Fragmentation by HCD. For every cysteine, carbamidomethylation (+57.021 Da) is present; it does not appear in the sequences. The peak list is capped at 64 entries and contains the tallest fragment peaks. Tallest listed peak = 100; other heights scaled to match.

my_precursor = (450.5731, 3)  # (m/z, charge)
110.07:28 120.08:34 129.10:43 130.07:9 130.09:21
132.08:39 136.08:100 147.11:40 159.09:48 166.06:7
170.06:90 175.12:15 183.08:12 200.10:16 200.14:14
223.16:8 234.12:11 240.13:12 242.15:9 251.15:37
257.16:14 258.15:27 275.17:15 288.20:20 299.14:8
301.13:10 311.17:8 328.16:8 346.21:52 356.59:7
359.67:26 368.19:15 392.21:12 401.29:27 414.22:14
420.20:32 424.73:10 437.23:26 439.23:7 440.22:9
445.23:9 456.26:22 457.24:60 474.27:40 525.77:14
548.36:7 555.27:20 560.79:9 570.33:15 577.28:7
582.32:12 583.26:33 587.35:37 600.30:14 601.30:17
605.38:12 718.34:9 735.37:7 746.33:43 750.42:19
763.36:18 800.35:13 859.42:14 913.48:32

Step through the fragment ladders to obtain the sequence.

Taking the precursor at m/z 450.5731 with its charge of 3+, we get a neutral mass of 1348.697 Da.

y ions, from the C-terminus, starting at water plus a proton (19.018):
y1 147.11: +128.09 = K
y2 275.17: +128.06 = Q
y3 346.21: +71.04 = A
y4 474.27: +128.06 = Q
y5 587.35: +113.08 = L/I
y6 750.42: +163.07 = Y
y7 913.48: +163.06 = Y
Spacing between the final y ion and MH+: 436.22 = a stretch that the mass alone does not identify

Stepping through the b ions from the N-terminus, beginning from a proton (1.007):
b 437.23: +436.22 = a stretch that the mass alone does not identify
b 600.30: +163.07 = Y
b 763.36: +163.06 = Y

Reading, N- to C-terminus: (436.22 Da)YYLQAQK (unresolved stretches are given as masses). L is written for L/I.

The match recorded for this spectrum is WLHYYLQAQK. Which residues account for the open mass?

Gap 436.22 -> WLH (436.222)
Total: 1348.693 Da calculated, 1348.697 Da from the precursor.

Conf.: very strong
Assigned peaks: {"y1": 147.11, "y2": 275.17, "y3": 346.21, "y4": 474.27, "y5": 587.35, "y6": 750.42, "y7": 913.48, "y7++": 457.24, "y8++": 525.77, "y9++": 582.32, "b3": 437.23, "b4": 600.30, "b5": 763.36, "y1-H2O": 129.10, "y1-NH3": 130.09, "y2-H2O": 257.16, "y2-NH3": 258.15, "y4-H2O": 456.26, "y5-NH3": 570.33, "a5": 735.37, "internal-QA": 200.10, "internal-LH-CO": 223.16, "internal-LQ": 242.15, "internal-LH": 251.15, "internal-HY": 301.13, "internal-QAQ": 328.16, "internal-LHY": 414.22, "internal-YYL": 440.22, "internal-LHYY": 577.28, "immonium H": 110.07, "immonium Y": 136.08, "immonium W": 159.09}